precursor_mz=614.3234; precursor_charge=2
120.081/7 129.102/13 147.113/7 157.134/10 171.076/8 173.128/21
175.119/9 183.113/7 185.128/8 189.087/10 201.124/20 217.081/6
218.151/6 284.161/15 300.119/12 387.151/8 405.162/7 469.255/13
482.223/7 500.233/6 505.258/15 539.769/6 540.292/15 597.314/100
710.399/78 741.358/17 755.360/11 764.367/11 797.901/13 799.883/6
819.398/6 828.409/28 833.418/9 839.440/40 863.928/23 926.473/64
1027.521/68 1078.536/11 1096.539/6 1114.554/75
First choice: ISTSELGAFFR
Match probability: 0.99
Mods: none | Molecular formula: C56H86N14O17 | Theoretical neutral mass: 1226.6295 Da | Cleavages seen: 9 of 10 | Protein: Uncharacterized protein (Celly_0103, F0RFX8) | Protein positions: 32-42 | Taxon: Cellulophaga lytica | Measured neutral mass: 1226.632 Da
Annotation:
120.081,immonium F
171.076,int ST-H2O
173.128,a2
175.119,y1
183.113,b2-H2O
189.087,int ST
201.124,b2
217.081,int SE
284.161,b3-H2O
405.162,int STSE
469.255,y3
500.233,b5-H2O
505.258,y9-H2O 2+
540.292,y4
597.314,y5
710.399,y6
839.440,y7
926.473,y8
1027.521,y9
1096.539,y10-H2O
1114.554,y10

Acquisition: Species in the dataset: Cellulophaga lytica and Pseudosulfitobacter pseudonitzschiae. The sample: material: cells from agar colonies; medium: RMAR agar (1.2% agar). Protein digestion was performed with trypsin. Fragment spectra were generated by HCD and measured on Orbitrap Exploris 480.